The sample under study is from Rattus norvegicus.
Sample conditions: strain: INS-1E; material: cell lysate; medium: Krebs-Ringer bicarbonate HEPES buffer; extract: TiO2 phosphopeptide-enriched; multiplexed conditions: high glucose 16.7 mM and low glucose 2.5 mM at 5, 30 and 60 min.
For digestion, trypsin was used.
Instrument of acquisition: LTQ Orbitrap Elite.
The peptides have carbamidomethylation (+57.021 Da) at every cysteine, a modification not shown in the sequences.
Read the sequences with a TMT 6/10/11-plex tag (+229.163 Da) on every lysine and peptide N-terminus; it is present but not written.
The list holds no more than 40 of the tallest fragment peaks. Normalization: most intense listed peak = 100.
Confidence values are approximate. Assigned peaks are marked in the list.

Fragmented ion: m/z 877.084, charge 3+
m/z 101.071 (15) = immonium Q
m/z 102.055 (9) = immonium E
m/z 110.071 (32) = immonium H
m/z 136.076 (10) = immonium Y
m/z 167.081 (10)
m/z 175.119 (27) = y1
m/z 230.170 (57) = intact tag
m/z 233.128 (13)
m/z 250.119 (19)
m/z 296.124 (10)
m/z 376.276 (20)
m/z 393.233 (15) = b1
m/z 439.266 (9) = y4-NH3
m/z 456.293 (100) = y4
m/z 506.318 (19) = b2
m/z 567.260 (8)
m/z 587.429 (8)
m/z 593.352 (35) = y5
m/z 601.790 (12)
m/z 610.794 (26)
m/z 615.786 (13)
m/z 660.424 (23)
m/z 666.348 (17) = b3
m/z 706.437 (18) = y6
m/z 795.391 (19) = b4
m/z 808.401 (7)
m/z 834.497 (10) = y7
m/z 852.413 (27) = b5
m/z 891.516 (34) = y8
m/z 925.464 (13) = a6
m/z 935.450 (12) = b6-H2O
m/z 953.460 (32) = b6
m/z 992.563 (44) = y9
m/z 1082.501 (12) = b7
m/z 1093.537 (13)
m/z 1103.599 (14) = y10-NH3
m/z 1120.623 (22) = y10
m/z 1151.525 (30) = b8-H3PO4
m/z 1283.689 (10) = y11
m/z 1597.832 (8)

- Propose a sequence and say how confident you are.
  YLCEGTES[+79.9663]PYQTGQLHPAIR (confident, 99%)

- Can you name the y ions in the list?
  y1, y4, y5, y6, y7, y8, y9, y10 and y11.

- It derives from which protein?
  protein-tyrosine-phosphatase (Ptprk, A0ABK0LF19), residues 889 to 908.

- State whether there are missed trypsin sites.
  Count: 0.